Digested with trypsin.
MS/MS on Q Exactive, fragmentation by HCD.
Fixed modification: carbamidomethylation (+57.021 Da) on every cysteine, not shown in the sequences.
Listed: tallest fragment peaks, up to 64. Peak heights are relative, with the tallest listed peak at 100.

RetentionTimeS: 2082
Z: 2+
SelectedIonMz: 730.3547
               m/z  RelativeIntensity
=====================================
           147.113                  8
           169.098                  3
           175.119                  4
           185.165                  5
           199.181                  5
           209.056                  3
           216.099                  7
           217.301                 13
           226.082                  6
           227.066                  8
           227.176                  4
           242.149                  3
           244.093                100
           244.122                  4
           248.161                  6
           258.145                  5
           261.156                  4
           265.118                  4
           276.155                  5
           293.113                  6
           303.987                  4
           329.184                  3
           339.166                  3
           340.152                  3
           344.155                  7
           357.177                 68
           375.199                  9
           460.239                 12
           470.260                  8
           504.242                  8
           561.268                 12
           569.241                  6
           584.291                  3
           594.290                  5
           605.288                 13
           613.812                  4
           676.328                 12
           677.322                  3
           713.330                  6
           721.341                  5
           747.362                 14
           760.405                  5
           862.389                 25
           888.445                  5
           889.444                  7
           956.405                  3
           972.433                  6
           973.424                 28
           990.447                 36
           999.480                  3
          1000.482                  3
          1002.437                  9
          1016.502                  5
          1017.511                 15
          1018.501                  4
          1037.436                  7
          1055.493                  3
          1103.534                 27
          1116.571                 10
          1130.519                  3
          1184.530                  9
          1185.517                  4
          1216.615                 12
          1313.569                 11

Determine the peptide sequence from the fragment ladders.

Charge 2+ and m/z 730.3547 put the neutral mass of the precursor at 1458.695 Da.

y ladder from the C-terminus, baseline water + proton = 19.018:
y1 147.113: +128.095 = K
y2 261.156: +114.043 = N
y3 375.199: +114.043 = N
y4 504.242: +129.043 = E
y5 605.288: +101.046 = T
y6 676.328: +71.040 = A
y7 747.362: +71.034 = A
y8 862.389: +115.027 = D
y9 990.447: +128.058 = Q
y10 1103.534: +113.087 = L/I
y11 1216.615: +113.081 = L/I
MH+ exceeds the last y ion by 243.09, corresponding to a gap that may be D + Q, or E + N, or G + W (this step gives no order)

The b ladder begins at 1.007 (a proton) and is read from the N-terminus:
b2 244.093: +243.086 = a gap that may be D + Q, or E + N, or G + W (this step gives no order)
b3 357.177: +113.084 = L/I
b4 470.260: +113.083 = L/I

Sequence with mass gaps: <gap 243.086>LLQDAATENNK. L = Leu or Ile.

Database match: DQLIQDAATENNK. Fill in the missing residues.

DQ weighs 243.086, for the gap of 243.086.
The peptide's calculated mass is 1458.695 Da.

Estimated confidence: 99%
Explained peaks:
- 147.113: y1+
- 261.156: y2+
- 375.199: y3+
- 504.242: y4+
- 605.288: y5+
- 676.328: y6+
- 747.362: y7+
- 862.389: y8+
- 990.447: y9+
- 1103.534: y10+
- 1216.615: y11+
- 244.093: b2+
- 357.177: b3+
- 470.260: b4+
- 972.433: y9-H2O+
- 973.424: y9-NH3+
- 226.082: b2-H2O+
- 227.066: b2-NH3+
- 339.166: b3-H2O+
- 340.152: b3-NH3+
- 216.099: a2+
- 329.184: a3+
- 199.181: int(LI-CO)
- 227.176: int(LI)
- 242.149: int(QL)